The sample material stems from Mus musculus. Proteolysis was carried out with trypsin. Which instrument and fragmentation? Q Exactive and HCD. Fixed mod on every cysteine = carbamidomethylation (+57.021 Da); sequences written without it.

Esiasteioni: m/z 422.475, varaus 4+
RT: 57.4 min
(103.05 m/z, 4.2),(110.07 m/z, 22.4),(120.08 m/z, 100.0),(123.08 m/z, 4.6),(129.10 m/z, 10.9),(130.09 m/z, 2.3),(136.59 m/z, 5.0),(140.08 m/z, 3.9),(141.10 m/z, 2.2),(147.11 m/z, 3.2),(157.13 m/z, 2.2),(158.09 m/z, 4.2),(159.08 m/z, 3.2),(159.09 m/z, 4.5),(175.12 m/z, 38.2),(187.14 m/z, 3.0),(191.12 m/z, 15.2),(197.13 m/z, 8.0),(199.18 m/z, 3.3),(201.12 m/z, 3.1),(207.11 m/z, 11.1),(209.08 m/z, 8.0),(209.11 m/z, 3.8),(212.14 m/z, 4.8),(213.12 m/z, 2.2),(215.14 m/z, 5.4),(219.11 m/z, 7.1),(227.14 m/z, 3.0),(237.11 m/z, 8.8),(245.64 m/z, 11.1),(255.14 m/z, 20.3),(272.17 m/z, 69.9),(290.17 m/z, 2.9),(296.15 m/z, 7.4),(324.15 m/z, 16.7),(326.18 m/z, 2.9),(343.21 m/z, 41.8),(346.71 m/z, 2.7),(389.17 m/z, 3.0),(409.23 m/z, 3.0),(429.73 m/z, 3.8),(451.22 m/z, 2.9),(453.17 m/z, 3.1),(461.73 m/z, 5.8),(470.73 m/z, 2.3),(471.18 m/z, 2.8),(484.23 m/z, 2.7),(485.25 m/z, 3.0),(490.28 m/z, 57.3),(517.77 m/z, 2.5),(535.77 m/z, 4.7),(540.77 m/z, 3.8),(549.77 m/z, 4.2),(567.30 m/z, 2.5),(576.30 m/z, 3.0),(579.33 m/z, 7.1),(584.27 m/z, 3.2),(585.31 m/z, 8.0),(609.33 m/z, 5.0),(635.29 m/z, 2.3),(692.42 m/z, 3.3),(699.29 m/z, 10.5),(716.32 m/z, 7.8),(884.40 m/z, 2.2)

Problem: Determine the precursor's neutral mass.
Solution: Computed: 1685.871 Da. Method: (m/z − 1.00728) × 4.

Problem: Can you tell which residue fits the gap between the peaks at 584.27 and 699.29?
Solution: Taking the difference yields 115.02, in agreement with aspartate (D), residue mass 115.03.

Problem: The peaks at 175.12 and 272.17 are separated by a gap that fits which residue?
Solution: They sit 97.05 apart, and that matches proline (P) (residue mass 97.05).

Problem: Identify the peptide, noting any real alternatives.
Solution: HWM(ox)LDKLTGVFAPR (prob. 0.99)

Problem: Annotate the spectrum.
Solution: 110.07 = H immonium, 120.08 = F immonium, 136.59 = y2²⁺, 158.09 = y1-NH3, 159.08 = int(TG), 159.09 = W immonium, 175.12 = y1, 187.14 = int(LT-CO), 191.12 = int(FA-CO), 197.13 = int(LT-H2O), 215.14 = int(LT), 219.11 = int(FA), 245.64 = y4²⁺, 255.14 = y2-NH3, 272.17 = y2, 296.15 = a2, 324.15 = b2, 326.18 = y3-NH3, 343.21 = y3, 453.17 = b3-H2O, 461.73 = b7-H2O²⁺, 471.18 = b3, 490.28 = y4, 540.77 = b9-H2O²⁺, 549.77 = b9²⁺, 584.27 = b4, 699.29 = b5

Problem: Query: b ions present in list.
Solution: b2, b3, b4, b5 and b9.

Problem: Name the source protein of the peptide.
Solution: Small ribosomal subunit protein eS4 (Rps4x, P62702), residues 17 to 30; it is shared, with other genes numbering 1.

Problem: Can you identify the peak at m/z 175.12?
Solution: The peak at m/z 175.12 is y1: the last residue (R), charge 1+.

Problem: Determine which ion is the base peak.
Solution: m/z 120.08 corresponds to F immonium, i.e. the immonium ion of phenylalanine.